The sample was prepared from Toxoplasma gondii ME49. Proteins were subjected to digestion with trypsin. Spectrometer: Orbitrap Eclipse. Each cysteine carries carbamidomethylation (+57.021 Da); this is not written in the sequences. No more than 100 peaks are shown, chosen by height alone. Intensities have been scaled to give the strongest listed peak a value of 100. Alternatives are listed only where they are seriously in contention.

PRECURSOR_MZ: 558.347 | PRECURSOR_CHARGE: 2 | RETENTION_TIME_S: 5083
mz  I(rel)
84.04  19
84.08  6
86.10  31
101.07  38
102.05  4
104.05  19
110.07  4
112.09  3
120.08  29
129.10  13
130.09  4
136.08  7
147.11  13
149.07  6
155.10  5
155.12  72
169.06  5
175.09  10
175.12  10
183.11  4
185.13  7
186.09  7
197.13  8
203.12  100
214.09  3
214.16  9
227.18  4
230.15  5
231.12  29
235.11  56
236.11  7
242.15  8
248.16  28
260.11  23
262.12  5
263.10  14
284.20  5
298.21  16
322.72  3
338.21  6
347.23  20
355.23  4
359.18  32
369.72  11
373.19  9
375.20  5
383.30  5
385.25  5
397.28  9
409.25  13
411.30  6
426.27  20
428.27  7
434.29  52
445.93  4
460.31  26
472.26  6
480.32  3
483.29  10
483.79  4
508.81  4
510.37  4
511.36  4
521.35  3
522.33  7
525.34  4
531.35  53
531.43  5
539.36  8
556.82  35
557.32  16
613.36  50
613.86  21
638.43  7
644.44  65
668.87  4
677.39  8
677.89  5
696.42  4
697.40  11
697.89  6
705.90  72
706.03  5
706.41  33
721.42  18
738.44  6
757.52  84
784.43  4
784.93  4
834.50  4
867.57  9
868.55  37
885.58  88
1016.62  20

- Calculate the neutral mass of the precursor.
  Result 1114.679 Da; calc: (m/z − 1.00728) × 2.

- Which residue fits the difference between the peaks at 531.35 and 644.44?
  The two peaks differ by 113.09; this matches leucine or isoleucine (L/I), residue mass 113.08.

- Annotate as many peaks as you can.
  imm(Q-NH3) = 84.04, imm(K-NH3) = 84.08, imm(L/I) = 86.10, imm(Q) = 101.07, imm(M) = 104.05, y1-H2O+ = 129.10, y1-NH3+ = 130.09, y1+ = 147.11, int. IA = 185.13, a2+ = 203.12, int. QL-CO = 214.16, int. LI = 227.18, y2-H2O+ = 230.15, b2+ = 231.12, int. QL = 242.15, y2+ = 248.16, int. MQ = 260.11, int. ALV = 284.20, int. LIA = 298.21, y6++ = 322.72, y3+ = 347.23, int. QLI = 355.23, b3+ = 359.18, int. MQL = 373.19, int. ALVT = 385.25, int. IALV = 397.28, int. LIAL = 411.30, int. QLIA = 426.27, y8-H2O++ = 434.29, y4+ = 460.31, b4+ = 472.26, y9++ = 508.81, y5+ = 531.35, y6+ = 644.44, y7+ = 757.52, y8-H2O+ = 867.57, y8-NH3+ = 868.55, y8+ = 885.58, y9+ = 1016.62

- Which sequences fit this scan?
  VMQLIALVTK [99%]